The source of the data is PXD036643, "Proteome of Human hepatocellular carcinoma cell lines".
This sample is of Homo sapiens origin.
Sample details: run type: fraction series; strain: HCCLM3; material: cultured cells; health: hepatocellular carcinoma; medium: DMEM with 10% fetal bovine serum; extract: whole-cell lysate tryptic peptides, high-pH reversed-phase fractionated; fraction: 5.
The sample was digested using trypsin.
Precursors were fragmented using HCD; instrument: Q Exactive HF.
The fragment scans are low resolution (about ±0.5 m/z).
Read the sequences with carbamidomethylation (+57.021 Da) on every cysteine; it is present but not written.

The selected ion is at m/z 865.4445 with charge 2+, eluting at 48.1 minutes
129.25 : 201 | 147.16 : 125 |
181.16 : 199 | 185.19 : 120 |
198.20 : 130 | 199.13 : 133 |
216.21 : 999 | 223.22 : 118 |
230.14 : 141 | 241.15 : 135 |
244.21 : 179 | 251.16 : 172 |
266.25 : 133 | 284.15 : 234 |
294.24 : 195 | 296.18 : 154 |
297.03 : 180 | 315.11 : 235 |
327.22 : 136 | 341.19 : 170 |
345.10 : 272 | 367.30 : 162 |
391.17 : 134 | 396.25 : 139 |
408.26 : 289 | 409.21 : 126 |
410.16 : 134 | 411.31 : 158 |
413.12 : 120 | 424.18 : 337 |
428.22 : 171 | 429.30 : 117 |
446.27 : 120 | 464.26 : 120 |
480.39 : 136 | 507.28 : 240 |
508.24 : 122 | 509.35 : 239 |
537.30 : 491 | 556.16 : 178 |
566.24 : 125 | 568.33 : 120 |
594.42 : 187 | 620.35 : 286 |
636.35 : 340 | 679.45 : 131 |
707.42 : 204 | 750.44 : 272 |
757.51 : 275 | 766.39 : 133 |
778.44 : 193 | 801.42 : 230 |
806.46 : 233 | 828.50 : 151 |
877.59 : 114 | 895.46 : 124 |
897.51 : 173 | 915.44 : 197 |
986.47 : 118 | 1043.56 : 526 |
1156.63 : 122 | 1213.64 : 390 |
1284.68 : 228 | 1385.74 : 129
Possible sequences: {"SQETAGIGASAHLVNFK": "99%"}
Elemental formula: C75H120N22O25; Calculated monoisotopic mass: 1728.8795 Da; Bonds covered: 15 of 16; From protein: Nicotinamide phosphoribosyltransferase (NAMPT, P43490); Specificity: one end was not made by the enzyme
Peak identities: 147.16 = y1; 294.24 = y2; 408.26 = y3; 507.28 = y4; 620.35 = y5; 757.51 = y6; 828.50 = y7; 915.44 = y8; 986.47 = y9; 1043.56 = y10; 1156.63 = y11; 1213.64 = y12; 1284.68 = y13; 1385.74 = y14; 216.21 = b2; 345.10 = b3; 446.27 = b4; 391.17 = y3-NH3; 897.51 = y8-H2O; 199.13 = b2-NH3; 428.22 = b4-H2O; 556.16 = b6-H2O